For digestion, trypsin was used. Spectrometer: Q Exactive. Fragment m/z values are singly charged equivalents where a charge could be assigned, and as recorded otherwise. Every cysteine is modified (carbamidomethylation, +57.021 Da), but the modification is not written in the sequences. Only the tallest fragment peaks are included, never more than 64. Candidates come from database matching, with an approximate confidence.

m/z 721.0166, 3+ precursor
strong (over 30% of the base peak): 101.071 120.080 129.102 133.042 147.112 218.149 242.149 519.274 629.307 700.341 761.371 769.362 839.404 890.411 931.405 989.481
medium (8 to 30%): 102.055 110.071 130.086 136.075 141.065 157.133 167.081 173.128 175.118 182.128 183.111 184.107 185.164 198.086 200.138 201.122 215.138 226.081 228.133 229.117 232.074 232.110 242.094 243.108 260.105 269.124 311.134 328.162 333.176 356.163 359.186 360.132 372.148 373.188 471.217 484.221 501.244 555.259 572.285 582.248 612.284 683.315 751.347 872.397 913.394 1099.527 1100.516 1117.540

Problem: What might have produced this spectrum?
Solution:
  QMIQAGACAIQVENQVSDAK, 0.99

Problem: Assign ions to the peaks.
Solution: 890.411 -> y8, 989.481 -> y9, 629.307 -> b6, 218.149 -> y2, 101.071 -> a1, 761.371 -> y7, 133.042 -> immonium C(cam), 129.102 -> y1-18, 931.405 -> b9, 700.341 -> b7, 242.149 -> IQ internal, 519.274 -> y5, 147.112 -> y1, 1100.516 -> y10-17, 373.188 -> b3, 200.138 -> y2-18, 243.108 -> NQ internal, 1099.527 -> y10-18, 260.105 -> b2, 913.394 -> b9-18, 333.176 -> y3, 130.086 -> y1-17, 555.259 -> b5-17, 683.315 -> b7-17, 1117.540 -> y10, 484.221 -> b4-17, 471.217 -> QVEN internal, 201.122 -> y2-17, 572.285 -> b5, 228.133 -> QV internal, 356.163 -> b3-17, 232.110 -> a2, 360.132 -> AGAC internal, 242.094 -> b2-18, 232.074 -> AC internal, 328.162 -> QAGA internal, 612.284 -> b6-17, 872.397 -> y8-18, 102.055 -> immonium E, 229.117 -> VE internal, 501.244 -> b4, 372.148 -> ENQ internal

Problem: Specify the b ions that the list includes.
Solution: b2, b3, b4, b5, b6, b7 and b9.